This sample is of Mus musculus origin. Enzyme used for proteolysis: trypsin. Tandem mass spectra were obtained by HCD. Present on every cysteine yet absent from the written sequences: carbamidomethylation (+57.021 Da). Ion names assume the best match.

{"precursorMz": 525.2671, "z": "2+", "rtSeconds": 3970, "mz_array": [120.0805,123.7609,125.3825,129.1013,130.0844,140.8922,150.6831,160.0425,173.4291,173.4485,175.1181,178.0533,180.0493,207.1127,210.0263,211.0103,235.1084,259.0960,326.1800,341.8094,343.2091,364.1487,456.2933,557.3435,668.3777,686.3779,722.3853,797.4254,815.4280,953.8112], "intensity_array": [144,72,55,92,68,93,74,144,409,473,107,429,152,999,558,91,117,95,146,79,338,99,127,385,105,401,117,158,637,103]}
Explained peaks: 207.11 a2, 815.43 y7, 686.38 y6, 557.34 y5, 343.21 y3, 797.43 y7-H2O, 326.18 y3-NH3, 120.08 imm(F), 456.29 y4, 235.11 b2, 175.12 y1, 668.38 y6-H2O, 364.15 b3
Best hit: SFEETIPAR, probability 0.99
Modified residues: none
Molecular formula: C46H72N12O16
Calculated monoisotopic mass: 1048.5189 Da
Precursor error: +0.7 ppm
Intensity explained: 55%
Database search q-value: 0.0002
Source protein: Dynein axonemal heavy chain 8 (Dnah8, Q91XQ0)
Location: 1200-1208
Protein's organism: Mus musculus
Observed mass: 1048.520 Da